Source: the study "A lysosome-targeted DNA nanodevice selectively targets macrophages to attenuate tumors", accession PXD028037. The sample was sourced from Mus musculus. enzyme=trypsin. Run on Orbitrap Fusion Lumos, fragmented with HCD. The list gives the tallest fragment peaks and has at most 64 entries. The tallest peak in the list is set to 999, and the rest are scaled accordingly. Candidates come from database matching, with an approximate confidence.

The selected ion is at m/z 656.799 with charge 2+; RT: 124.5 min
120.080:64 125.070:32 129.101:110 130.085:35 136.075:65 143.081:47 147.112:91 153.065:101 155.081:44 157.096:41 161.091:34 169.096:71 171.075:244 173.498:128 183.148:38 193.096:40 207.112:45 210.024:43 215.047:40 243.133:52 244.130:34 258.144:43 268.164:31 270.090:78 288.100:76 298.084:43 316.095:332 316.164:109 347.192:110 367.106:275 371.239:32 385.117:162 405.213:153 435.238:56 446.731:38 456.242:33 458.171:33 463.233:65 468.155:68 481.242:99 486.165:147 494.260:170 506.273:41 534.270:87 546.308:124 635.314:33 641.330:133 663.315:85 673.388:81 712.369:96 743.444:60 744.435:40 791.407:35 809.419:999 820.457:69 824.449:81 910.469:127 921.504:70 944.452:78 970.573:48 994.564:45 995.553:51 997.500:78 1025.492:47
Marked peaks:
* 120.080 = immonium F
* 129.101 = y1-H2O
* 130.085 = y1-NH3
* 147.112 = y1
* 169.096 = internal-PA
* 215.047 = b2
* 258.144 = y2-H2O
* 288.100 = a3
* 298.084 = b3-H2O
* 316.095 = b3
* 316.164 = internal-PAF
* 347.192 = y3
* 385.117 = b4-H2O
* 405.213 = y7++
* 446.731 = y8-H2O++
* 463.233 = internal-PAFF
* 486.165 = b5-H2O
* 494.260 = y4
* 534.270 = internal-PAFFA
* 641.330 = y5
* 663.315 = internal-PAFFAE
* 712.369 = y6
* 791.407 = y7-H2O
* 809.419 = y7
* 910.469 = y8
* 997.500 = y9
Top candidate: C(pyrocam)ATSTPAFFAEK
Match confidence: 75%
Observed mass: 1311.583 Da